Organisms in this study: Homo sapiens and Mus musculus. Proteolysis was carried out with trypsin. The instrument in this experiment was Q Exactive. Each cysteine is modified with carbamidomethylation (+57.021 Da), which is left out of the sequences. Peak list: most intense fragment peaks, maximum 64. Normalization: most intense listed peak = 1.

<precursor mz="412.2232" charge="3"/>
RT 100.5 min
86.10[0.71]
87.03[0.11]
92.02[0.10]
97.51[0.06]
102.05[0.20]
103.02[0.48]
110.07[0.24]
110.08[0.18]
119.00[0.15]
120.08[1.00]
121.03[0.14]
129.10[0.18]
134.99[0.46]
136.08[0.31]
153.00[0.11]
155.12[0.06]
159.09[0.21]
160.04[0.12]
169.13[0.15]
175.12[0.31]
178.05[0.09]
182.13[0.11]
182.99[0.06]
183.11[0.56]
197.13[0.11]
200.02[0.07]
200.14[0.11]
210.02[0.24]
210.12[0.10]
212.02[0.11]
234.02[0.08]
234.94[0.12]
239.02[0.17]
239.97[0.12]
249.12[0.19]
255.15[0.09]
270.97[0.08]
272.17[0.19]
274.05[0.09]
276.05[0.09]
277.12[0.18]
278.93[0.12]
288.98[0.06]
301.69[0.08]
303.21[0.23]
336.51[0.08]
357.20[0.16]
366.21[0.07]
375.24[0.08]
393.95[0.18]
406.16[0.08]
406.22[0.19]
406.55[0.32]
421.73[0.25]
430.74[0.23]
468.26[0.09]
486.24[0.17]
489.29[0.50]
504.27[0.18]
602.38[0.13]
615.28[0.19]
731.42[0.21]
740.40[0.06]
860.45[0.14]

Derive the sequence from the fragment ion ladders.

A neutral mass of 1233.648 Da follows from the precursor at m/z 412.2232 with charge 3+.

y series (read from the C-terminus; start 19.018, water plus a proton):
y1 175.12: +156.10 = R
y2 303.21: +128.09 = K
y3 489.29: +186.08 = W
y4 602.38: +113.09 = L/I
y5 731.42: +129.04 = E
y6 860.45: +129.03 = E
Delta mass, final y ion to intact peptide (MH+): 374.21 = residues left unassigned

These singly charged ions give only part of the sequence: <gap 374.21>EELWKR. L stands for leucine or isoleucine, which have the same mass.

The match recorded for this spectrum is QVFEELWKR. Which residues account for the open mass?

QVF accounts for the 374.21 gap (calc. 374.195).
Whole peptide: calculated 1233.651 Da, measured 1233.648.

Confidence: 99%
Matched peaks: y1 +R at 175.12, y2 +K at 303.21, y3 +W at 489.29, y4 +L at 602.38, y4(2+) at 301.69, y5 +E at 731.42, y5(2+) at 366.21, y6 +E at 860.45, y6(2+) at 430.74, y7(2+) +F at 504.27, y7(3+) at 336.51, y5-H2O(2+) at 357.20, y6-H2O(2+) at 421.73, b2-H2O at 210.12, b4-H2O at 486.24, b5-H2O at 615.28, a2 at 200.14, prec-H2O(3+) at 406.22, FE-CO internal at 249.12, FE internal at 277.12, FEE internal at 406.16, imm. L/I at 86.10, imm. E at 102.05, imm. F at 120.08, imm. W at 159.09